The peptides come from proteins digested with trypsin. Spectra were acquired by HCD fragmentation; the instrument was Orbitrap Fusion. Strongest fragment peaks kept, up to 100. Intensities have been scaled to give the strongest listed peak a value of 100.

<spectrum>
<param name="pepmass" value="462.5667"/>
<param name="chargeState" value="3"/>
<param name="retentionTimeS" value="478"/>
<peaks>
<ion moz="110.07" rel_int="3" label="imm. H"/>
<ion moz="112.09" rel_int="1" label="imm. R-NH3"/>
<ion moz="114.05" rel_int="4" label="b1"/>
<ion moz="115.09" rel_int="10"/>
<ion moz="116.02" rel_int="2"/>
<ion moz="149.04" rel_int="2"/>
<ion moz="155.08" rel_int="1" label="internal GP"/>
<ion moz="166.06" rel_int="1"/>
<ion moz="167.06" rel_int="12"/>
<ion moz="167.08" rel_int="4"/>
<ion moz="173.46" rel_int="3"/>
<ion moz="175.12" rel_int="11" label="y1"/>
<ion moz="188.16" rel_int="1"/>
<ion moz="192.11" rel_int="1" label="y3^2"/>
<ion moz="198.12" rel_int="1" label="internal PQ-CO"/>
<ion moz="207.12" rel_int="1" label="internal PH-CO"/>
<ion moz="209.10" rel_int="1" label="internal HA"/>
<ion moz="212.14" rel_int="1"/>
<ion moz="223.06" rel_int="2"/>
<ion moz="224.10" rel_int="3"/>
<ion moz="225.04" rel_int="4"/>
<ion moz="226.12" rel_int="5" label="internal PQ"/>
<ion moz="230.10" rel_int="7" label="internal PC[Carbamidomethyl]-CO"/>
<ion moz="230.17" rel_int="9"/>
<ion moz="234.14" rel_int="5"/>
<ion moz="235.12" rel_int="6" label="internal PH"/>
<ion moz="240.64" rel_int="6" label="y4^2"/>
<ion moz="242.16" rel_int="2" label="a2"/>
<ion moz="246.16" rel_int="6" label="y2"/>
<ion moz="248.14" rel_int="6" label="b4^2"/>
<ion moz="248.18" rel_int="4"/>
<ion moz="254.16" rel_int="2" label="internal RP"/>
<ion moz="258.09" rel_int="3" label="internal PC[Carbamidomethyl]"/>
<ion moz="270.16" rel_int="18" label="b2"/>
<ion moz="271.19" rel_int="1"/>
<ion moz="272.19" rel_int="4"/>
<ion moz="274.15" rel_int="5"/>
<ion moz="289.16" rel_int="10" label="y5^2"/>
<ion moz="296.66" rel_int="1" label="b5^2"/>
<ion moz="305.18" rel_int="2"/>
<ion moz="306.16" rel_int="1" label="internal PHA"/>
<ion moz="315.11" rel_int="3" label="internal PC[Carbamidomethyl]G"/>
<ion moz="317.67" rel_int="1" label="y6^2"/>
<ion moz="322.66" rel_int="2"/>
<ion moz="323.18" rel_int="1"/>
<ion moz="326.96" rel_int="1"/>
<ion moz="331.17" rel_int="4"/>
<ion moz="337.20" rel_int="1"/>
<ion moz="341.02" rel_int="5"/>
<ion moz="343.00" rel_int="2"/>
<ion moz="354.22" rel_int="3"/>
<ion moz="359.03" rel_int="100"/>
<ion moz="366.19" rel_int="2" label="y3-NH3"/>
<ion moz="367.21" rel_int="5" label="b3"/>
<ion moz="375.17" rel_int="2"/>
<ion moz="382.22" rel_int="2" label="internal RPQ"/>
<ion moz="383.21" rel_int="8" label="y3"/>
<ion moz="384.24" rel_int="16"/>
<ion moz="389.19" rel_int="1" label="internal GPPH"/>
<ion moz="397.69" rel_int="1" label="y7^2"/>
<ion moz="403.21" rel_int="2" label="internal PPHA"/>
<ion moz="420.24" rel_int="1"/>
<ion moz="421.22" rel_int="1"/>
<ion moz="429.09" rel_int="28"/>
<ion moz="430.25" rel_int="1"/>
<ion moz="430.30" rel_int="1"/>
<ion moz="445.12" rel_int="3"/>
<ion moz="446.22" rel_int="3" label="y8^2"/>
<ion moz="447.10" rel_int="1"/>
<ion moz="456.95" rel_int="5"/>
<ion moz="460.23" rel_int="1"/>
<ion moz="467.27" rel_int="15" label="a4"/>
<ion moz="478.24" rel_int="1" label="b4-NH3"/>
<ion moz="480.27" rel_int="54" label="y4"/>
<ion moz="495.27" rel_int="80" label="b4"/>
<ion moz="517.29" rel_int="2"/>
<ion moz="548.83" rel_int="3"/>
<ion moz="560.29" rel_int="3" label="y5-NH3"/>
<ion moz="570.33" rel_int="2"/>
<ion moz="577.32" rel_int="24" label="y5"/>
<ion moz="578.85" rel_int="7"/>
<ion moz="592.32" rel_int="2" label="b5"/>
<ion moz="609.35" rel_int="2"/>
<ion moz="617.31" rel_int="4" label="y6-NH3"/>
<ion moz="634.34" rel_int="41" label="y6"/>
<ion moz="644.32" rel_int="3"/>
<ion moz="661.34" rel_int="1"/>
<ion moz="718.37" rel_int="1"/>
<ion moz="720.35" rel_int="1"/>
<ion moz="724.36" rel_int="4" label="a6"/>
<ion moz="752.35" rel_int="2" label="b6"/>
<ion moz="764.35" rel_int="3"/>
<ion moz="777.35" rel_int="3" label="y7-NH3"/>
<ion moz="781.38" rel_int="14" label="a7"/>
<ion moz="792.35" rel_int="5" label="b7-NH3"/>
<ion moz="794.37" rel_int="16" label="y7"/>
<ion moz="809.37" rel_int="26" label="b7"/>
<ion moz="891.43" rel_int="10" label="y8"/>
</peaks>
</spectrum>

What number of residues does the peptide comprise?
The peptide has 12 residues.

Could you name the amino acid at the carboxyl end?
R = arginine.

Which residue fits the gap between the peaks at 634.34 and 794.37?
The gap equals 160.03 and corresponds to cysteine (C) with carbamidomethylation, which has a residue mass of 160.03.

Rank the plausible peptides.
[Acetyl]-ARPQPC[Carbamidomethyl]GPPHAR 0.99

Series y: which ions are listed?
y1, y2, y3, y4, y5, y6, y7 and y8.

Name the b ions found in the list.
b1, b2, b3, b4, b5, b6 and b7.

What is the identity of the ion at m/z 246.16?
m/z 246.16 represents y2, namely the last 2 residues (AR), charge 1+.

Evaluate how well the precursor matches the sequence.
The m/z calculates to 462.5667, so the error is 0.0 ppm.